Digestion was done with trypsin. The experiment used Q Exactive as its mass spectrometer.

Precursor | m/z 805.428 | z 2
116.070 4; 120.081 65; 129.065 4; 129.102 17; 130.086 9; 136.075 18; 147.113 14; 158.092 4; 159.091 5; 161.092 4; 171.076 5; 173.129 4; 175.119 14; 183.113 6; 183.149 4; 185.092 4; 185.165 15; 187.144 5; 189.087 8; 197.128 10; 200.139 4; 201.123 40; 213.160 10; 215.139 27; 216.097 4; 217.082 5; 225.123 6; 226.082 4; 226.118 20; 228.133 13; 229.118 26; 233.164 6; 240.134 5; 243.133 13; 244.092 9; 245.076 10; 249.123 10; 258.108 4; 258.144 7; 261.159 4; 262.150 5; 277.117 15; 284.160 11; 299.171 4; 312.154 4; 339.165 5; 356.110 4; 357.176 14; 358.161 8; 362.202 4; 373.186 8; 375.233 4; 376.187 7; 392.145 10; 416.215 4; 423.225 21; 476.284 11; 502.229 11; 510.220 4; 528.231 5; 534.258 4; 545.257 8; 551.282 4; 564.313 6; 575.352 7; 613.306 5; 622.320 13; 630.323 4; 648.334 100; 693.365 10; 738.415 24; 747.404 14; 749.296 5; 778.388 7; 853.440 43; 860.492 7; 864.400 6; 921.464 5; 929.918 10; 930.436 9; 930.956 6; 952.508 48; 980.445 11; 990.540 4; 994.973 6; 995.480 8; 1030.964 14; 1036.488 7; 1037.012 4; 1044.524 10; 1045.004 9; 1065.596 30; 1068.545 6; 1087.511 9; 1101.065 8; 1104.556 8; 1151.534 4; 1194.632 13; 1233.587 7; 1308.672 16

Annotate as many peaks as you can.
175.119 = y1; 262.150 = y2; 375.233 = y3; 476.284 = y4; 575.352 = y5; 738.415 = y6; 853.440 = y7; 952.508 = y8; 1065.596 = y9; 1194.632 = y10; 1308.672 = y11; 189.087 = b2; 416.215 = b4; 545.257 = b5; 158.092 = y1-NH3; 171.076 = b2-H2O; 284.160 = b3-H2O; 528.231 = b5-NH3; 161.092 = a2; 339.165 = internal-LNE-H2O; 357.176 = internal-LNE; 136.075 = immonium Y

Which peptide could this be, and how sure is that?
STLNELVDYVTLSR (near certain, 99%)

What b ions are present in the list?
b2, b4 and b5.

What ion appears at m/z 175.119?
m/z 175.119 = y1; the last residue (R), charge 1+.

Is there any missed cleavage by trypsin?
Zero.

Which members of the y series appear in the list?
y1, y2, y3, y4, y5, y6, y7, y8, y9, y10 and y11.